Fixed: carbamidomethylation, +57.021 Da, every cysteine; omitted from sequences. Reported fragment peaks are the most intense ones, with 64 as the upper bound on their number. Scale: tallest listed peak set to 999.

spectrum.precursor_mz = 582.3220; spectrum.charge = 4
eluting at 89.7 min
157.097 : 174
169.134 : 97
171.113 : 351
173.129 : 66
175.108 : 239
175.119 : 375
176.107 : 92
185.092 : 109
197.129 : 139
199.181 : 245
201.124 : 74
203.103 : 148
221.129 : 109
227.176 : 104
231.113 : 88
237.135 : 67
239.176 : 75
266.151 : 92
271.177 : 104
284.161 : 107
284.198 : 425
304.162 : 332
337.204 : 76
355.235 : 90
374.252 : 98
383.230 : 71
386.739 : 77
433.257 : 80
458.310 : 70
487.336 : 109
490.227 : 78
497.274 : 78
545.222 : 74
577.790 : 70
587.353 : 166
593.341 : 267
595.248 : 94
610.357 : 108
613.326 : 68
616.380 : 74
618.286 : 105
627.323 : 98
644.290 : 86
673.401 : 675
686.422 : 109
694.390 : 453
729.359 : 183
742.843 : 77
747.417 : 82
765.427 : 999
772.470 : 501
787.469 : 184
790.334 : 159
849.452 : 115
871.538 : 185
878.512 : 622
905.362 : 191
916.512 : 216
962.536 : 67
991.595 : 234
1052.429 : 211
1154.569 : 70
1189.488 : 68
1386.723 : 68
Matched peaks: y1 = 175.119 | y3 = 374.252 | y4 = 487.336 | y5 = 616.380 | y6 = 673.401 | y6++ = 337.204 | y7 = 772.470 | y7++ = 386.739 | y8 = 871.538 | y13 = 1386.723 | b2 = 203.103 | b2-H2O = 185.092 | a2 = 175.108 | int. PSV-H2O = 266.151 | int. PSV = 284.161 | int. VVVG = 355.235 | int. PSVV = 383.230 | int. PSVVN = 497.274 | int. PSVVNI = 610.357
Proposed peptide: TTPSVVNIKDN[+0.9840]GEVVVGEIAKR
Confidence: 75%
Precursor neutral mass: 2325.259 Da

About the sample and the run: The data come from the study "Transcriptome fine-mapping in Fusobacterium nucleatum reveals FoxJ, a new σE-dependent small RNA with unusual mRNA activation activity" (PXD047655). Material from Fusobacterium nucleatum subsp. nucleatum ATCC 23726 was analysed. The sample: strain: ATCC 23726; material: cells; genome: NZ_CP028109.1. Proteins were cut into peptides with trypsin. Measured on Orbitrap Fusion (HCD).